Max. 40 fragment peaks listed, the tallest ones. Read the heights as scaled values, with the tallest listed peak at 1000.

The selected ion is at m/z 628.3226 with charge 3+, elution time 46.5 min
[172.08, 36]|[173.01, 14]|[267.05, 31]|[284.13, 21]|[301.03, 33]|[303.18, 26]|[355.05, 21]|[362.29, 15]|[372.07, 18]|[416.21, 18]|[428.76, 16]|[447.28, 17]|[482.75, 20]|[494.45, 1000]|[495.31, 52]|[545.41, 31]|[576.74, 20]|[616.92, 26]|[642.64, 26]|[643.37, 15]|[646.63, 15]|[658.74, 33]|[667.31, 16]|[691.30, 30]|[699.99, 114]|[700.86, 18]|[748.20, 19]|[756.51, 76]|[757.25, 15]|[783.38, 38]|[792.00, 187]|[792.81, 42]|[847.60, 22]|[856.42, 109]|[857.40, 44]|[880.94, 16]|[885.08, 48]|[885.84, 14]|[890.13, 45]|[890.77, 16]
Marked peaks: y_3 +GVK (303.18) | y_5 +EL (545.41) | y_8 +PVD (856.42) | y_13^2 (699.99) | y_14^2 +I (756.51) | y_15^2 +A (792.00) | y_17^2 +GE (885.08) | b_2 +NG (172.08) | b_3 +E (301.03) | y_16-H2O^2 (847.60) | b_3-NH3 (284.13) | b_4-NH3 (355.05) | y_8 13C (857.40)
Suggested sequence: NGEAINNGEKPVDELGVK (confidence 0.99)
Chemical formula: C79H131N23O30
Calculated mass: 1881.9432 Da
Error: +1.5 ppm
Intensity explained: 32%
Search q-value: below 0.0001
Source protein: ABC transporter, substrate-binding protein, family 5 (HMPREF0389_00804, D6GQ29)
Organism: Filifactor alocis
Precursor neutral mass: 1881.946 Da

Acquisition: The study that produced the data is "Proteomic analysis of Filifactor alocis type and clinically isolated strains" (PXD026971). In terms of species, the sample is from Filifactor alocis. Conditions of this sample: material: cells; medium: fastidious anaerobe agar; time: 3 days; extract: tryptic digest (PreOmics iST). Digestion enzyme: trypsin. The instrument was Orbitrap Fusion, and the fragmentation method was HCD. Fragment tolerance: 0.5 m/z.